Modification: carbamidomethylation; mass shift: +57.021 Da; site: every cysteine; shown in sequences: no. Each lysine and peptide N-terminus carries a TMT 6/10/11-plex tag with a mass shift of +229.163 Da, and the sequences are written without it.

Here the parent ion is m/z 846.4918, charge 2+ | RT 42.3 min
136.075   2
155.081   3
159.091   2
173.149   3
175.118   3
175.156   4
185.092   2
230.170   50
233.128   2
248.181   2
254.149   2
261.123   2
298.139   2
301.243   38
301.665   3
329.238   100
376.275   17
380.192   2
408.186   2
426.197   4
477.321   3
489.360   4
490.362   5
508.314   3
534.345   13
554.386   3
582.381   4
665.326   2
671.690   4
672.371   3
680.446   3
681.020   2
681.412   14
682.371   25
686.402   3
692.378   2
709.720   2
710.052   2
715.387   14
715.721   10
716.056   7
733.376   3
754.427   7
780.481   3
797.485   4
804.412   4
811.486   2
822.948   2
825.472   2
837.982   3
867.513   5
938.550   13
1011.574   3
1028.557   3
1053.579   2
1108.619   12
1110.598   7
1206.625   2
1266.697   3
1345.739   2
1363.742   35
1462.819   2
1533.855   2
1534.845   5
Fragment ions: internal-PG = 155.08; tag ion = 230.17; internal-PGV = 254.15; a1 = 301.24; b1 = 329.24; y1 = 376.28; internal-PGVGD = 426.20; y2 = 477.32; y3 = 534.35; a4 = 554.39; b4 = 582.38; y4 = 681.41; y12++ = 682.37; b6 = 754.43; y5 = 780.48; b7 = 825.47; parent-NH3++ = 837.98; y6 = 867.51; y7 = 938.55; b9 = 1011.57; y8 = 1053.58; y9 = 1110.60; y11 = 1266.70; y12-H2O = 1345.74; y12 = 1363.74
Peptide: VPGVGDASVFGTK (0.99)
Calculated monoisotopic mass: 1690.9660 Da | Mass error: +1.8 ppm | Matched intensity: 72% | Backbone bonds with an ion: 11 of 12 | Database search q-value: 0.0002 | Measured neutral mass: 1690.969 Da

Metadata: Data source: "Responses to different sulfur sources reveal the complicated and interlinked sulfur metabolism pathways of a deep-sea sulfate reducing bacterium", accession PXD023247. The material is from Oceanidesulfovibrio marinus. Sample details: run type: fraction series; strain: CS1; material: cells. Protease: trypsin. Mass spectrometer Q Exactive Plus, fragmentation HCD.